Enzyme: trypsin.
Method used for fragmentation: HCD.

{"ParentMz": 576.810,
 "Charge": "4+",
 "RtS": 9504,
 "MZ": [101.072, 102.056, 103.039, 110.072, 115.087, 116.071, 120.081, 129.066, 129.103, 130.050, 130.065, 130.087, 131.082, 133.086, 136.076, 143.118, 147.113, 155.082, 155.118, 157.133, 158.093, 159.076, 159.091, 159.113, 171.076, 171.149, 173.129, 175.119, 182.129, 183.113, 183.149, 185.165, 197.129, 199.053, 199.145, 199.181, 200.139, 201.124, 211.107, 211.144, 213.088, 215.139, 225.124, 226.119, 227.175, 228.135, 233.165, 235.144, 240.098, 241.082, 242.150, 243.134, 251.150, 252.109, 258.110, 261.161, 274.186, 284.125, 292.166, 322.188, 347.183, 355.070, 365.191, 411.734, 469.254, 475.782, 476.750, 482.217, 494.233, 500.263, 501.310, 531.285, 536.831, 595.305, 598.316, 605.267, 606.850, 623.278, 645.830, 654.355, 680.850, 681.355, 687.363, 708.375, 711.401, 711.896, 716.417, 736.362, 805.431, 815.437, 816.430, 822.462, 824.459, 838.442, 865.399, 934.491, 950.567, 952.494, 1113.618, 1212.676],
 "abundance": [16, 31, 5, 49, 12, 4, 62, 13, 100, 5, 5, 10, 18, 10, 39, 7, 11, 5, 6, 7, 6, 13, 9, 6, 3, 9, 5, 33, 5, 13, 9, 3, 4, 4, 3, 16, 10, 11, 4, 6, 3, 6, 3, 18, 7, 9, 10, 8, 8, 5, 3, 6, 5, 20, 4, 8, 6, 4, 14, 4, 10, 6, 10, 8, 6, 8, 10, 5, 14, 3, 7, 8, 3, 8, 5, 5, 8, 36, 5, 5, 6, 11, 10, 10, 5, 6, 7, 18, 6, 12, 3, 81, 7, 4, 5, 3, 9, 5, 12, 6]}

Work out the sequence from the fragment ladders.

Precursor m/z 576.810, charge 4+, neutral mass 2303.211 Da.

With water plus a proton (19.018) as the starting point, the y ladder from the C-terminus reads:
y1 175.119: +156.101 = R
y2 322.188: +147.069 = F
y3 469.254: +147.066 = F
y 822.462: +353.208 = a gap of unknown composition
y 950.567: +128.105 = K
y 1113.618: +163.051 = Y
y 1212.676: +99.058 = V
MH+ exceeds the last y ion by 1091.54, corresponding to a gap of unknown composition

b ladder as read from the N-terminus, with a proton (1.007) as the base:
b2 252.109: +251.102 = possibly H + N (order not shown)
b3 365.191: +113.082 = L/I
b4 494.233: +129.042 = E
b5 623.278: +129.045 = E
b6 736.362: +113.084 = L/I
b7 865.399: +129.037 = E

Given the precursor mass, the b ion at 865.399 and the y ion at 1212.676 break bonds that are 227.15 apart: possibly A + R, or K + V (order not shown)

Combined: [251.102]LEELE[227.15]VYK[353.208]FFR. These steps give only the mass of each gap. Any L could be I.

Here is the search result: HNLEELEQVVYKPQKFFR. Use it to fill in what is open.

251.102 = HN (calculated 251.102)
227.15 = QV (calculated 227.127)
353.208 = PQK (calculated 353.206)
The peptide's calculated mass is 2303.206 Da.

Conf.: 99%
Fragment matches: imm(Q) at 101.072, imm(E) at 102.056, imm(H) at 110.072, imm(F) at 120.081, imm(Y) at 136.076, y(1)-NH3 at 158.093, int. VV-CO at 171.149, y(1) at 175.119, int. VV at 199.145, int. NL-CO at 200.139, int. LE-CO at 215.139, int. LE-H2O at 225.124, int. PQ at 226.119, int. NL at 228.135, int. EQ-H2O at 240.098, int. LE at 243.134, b(2) at 252.109, int. EQ at 258.110, int. YK at 292.166, y(2) at 322.188, b(3)-H2O at 347.183, b(3) at 365.191, y(6)++ at 411.734, y(3) at 469.254, y(7)++ at 475.782, b(4) at 494.233, b(5)-H2O at 605.267, y(9)++ at 606.850, b(5) at 623.278, y(5)-NH3 at 708.375, y(11)-NH3++ at 711.896, b(6) at 736.362, y(6)-NH3 at 805.431, y(6) at 822.462, b(7) at 865.399, y(7) at 950.567, y(8) at 1113.618, y(9) at 1212.676